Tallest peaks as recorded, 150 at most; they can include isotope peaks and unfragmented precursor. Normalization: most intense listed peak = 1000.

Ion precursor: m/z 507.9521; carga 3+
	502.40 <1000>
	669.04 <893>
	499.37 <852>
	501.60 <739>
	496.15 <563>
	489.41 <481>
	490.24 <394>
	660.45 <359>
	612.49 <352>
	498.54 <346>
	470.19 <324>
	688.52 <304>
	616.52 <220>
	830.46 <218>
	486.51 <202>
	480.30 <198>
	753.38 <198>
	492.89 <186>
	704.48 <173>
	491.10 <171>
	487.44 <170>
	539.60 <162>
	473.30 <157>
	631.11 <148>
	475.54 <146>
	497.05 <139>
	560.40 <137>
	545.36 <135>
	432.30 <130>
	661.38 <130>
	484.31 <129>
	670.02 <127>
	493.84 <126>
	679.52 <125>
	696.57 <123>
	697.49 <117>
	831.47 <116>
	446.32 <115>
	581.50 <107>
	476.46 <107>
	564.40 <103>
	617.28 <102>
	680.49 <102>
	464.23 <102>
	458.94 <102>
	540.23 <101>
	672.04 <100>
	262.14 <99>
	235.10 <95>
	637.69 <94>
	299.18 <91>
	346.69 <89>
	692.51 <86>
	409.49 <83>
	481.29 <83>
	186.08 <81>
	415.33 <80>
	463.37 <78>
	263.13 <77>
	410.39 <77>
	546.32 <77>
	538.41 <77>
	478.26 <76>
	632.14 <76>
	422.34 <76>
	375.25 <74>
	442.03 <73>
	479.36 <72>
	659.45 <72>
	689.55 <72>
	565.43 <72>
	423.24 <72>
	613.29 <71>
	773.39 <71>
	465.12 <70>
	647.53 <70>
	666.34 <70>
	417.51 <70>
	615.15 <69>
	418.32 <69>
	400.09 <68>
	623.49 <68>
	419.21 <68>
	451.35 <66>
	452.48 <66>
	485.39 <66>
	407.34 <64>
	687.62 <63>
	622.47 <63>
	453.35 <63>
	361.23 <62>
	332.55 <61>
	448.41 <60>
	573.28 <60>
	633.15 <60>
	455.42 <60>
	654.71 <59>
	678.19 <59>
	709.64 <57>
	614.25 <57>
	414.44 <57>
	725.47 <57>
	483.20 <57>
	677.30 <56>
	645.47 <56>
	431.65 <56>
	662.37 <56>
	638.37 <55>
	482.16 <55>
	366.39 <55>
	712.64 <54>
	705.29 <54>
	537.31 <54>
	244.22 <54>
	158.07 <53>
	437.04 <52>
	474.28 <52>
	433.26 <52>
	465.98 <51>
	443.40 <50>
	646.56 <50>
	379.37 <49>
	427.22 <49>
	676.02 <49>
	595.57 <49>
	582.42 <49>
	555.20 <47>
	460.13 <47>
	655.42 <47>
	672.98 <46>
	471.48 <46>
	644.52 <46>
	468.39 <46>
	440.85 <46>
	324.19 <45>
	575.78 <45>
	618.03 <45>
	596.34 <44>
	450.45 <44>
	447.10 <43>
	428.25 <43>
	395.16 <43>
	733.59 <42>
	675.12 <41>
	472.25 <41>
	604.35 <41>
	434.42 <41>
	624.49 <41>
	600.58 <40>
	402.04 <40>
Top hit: NALKQHGLDLAVDK [99%]
Modifications: none; Elemental formula: C66H112N20O21; Calculated monoisotopic mass: 1520.8311 Da; Precursor mass error: +2.2 ppm; Cleavages seen: 13 of 13; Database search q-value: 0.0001; Precursor neutral mass: 1520.834 Da; Order not fixed by the main ion series: none
Assigned peaks: 186.08 -> b2+, 262.14 -> y2+, 299.18 -> b3+, 346.69 -> b6++, 361.23 -> y3+, 427.22 -> b4+, 432.30 -> y4+, 433.26 -> y4+ isotope, 470.19 -> y13+++, 484.31 -> y9++, 489.41 -> b9++, 545.36 -> y5+, 581.50 -> b11++, 612.49 -> y11++, 631.11 -> b12++, 660.45 -> y6+, 661.38 -> y6+ isotope, 669.04 -> y12++, 688.52 -> b13++, 692.51 -> b6+, 704.48 -> y13++, 773.39 -> y7+, 830.46 -> y8+, 831.47 -> y8+ isotope

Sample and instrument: Precursors were fragmented using CID; instrument: Orbitrap Fusion ETD. Fragment masses are of low resolution, good to about 0.5 m/z. Origin: chemical peptide synthesis.